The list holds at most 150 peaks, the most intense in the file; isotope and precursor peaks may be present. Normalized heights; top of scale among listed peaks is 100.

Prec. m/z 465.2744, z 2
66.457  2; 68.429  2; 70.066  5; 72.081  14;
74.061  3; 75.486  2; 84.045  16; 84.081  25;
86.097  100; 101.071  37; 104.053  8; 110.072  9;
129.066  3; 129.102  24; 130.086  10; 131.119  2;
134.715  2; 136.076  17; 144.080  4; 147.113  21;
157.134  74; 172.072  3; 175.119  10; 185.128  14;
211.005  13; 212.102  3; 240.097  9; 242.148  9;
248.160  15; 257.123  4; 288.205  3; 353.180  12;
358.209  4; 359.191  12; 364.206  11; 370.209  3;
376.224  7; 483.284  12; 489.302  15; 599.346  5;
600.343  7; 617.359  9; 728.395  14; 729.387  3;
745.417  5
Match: ALQQLQTK
Confidence in the match: 99%
Alternative assignments: none in contention
PTMs: none
Molecular formula: C40H72N12O13
Intensity explained: 74%
Bonds covered: 5 of 7
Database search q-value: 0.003
Neutral mass: 928.534 Da
Stretches of unproven order: A1-L2, L5-Q6
Ions assigned:
| m/z | ion |
|---|---|
| 74.061 | immonium T |
| 84.045 | immonium Q-NH3 |
| 84.081 | immonium K-NH3 |
| 86.097 | immonium L/I |
| 101.071 | immonium Q |
| 129.102 | y1-H2O+ |
| 130.086 | y1-NH3+ |
| 147.113 | y1+ |
| 157.134 | a2+ |
| 185.128 | b2+ |
| 242.148 | internal LQ |
| 248.160 | y2+ |
| 257.123 | internal QQ |
| 358.209 | y3-H2O+ |
| 359.191 | y3-NH3+ |
| 364.206 | y6-H2O++ |
| 370.209 | internal LQQ |
| 489.302 | y4+ |
| 599.346 | y5-H2O+ |
| 617.359 | y5+ |
| 728.395 | y6-NH3+ |
| 745.417 | y6+ |

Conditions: Recorded for this sample: organism: human gut metagenome; material: feces. The protease here was trypsin. What were the spectra measured on? Q Exactive HF.